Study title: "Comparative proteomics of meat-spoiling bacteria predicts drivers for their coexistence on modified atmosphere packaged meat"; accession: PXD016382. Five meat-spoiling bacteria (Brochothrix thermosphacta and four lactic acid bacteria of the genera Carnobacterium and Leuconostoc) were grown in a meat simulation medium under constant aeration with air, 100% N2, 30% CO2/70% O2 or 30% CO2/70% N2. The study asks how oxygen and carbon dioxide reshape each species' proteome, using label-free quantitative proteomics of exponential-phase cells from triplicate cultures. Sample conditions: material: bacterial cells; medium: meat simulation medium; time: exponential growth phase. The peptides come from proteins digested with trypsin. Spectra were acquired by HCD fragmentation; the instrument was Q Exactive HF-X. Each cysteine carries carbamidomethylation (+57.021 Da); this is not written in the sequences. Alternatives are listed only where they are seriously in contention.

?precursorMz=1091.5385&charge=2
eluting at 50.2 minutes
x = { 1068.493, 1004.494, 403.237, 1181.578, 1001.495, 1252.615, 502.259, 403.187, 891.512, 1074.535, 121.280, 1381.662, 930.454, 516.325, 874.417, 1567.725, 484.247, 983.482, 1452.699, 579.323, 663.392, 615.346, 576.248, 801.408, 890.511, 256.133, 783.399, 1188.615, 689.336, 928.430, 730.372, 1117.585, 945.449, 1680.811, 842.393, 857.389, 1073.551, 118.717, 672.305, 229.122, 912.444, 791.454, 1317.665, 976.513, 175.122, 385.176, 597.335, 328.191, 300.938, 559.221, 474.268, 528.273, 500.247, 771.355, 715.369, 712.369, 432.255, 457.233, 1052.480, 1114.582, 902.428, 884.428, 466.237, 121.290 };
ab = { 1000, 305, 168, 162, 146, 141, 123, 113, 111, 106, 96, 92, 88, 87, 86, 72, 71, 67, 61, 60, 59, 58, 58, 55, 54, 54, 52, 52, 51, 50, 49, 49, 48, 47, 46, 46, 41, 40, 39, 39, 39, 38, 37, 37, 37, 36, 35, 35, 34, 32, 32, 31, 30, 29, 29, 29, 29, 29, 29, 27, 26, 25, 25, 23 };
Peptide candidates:
1. SSVEVLDAEAIPEAM[Oxidation]TNAYR (99%)
Modified residues: oxidation on M15 | Theoretical neutral mass: 2181.0260 Da | Explained intensity: 66% | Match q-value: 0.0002
Annotation: 175.122 y1, 229.122 VE internal, 256.133 b3-H2O, 328.191 VEV internal, 385.176 b4-H2O, 403.187 b4, 457.233 EVLD internal, 484.247 b5-H2O, 502.259 b5, 597.335 b6-H2O, 615.346 b6, 730.372 b7, 771.355 y6, 783.399 b8-H2O, 801.408 b8, 842.393 y7, 912.444 b9-H2O, 930.454 b9, 983.482 b10-H2O, 1001.495 b10, 1004.494 y18++, 1068.493 y9, 1114.582 b11, 1117.585 y10-CH4SO, 1181.578 y10, 1188.615 y11-CH4SO, 1252.615 y11, 1317.665 y12-CH4SO, 1381.662 y12, 1452.699 y13, 1567.725 y14, 1680.811 y15